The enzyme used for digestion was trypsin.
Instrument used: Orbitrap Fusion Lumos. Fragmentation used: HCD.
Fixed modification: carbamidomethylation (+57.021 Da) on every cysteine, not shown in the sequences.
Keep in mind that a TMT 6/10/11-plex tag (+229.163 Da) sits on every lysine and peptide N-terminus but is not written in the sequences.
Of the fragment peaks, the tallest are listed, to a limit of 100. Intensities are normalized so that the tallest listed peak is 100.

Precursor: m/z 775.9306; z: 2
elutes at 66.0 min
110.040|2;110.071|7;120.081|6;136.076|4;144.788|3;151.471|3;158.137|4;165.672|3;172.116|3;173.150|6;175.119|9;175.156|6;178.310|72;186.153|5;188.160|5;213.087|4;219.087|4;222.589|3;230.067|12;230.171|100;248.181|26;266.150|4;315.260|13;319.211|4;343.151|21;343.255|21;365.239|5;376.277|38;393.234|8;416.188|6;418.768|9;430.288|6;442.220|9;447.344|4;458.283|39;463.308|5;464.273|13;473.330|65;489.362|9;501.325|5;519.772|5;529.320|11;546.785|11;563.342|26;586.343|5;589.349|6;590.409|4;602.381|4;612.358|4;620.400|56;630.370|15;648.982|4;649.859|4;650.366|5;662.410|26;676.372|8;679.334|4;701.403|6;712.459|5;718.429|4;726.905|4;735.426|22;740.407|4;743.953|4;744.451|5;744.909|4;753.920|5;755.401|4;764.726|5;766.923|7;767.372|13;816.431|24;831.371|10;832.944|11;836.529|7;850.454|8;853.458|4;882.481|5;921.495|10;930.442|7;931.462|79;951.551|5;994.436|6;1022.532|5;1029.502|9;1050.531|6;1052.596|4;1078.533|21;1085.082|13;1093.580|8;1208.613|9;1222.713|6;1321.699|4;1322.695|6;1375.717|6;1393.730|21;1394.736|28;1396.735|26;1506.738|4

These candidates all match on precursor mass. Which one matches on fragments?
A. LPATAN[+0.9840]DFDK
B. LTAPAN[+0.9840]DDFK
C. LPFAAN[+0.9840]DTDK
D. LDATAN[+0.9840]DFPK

D, which is LDATAN[+0.9840]DFPK. Count the b and y ions that match: 3 for A, 3 for B, 3 for C and 17 for D.

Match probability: 99%
Peak assignments:
m/z 376.277: y1
m/z 473.330: y2
m/z 620.400: y3
m/z 735.426: y4
m/z 850.454: y5
m/z 921.495: y6
m/z 1022.532: y7
m/z 1093.580: y8
m/z 1208.613: y9
m/z 343.255: b1
m/z 458.283: b2
m/z 529.320: b3
m/z 630.370: b4
m/z 701.403: b5
m/z 816.431: b6
m/z 931.462: b7
m/z 1078.533: b8
m/z 612.358: b4-H2O
m/z 315.260: a1
m/z 430.288: a2
m/z 501.325: a3
m/z 1050.531: a8
m/z 766.923: prec-H2O^2
m/z 120.081: Imm-F
m/z 230.171: intact tag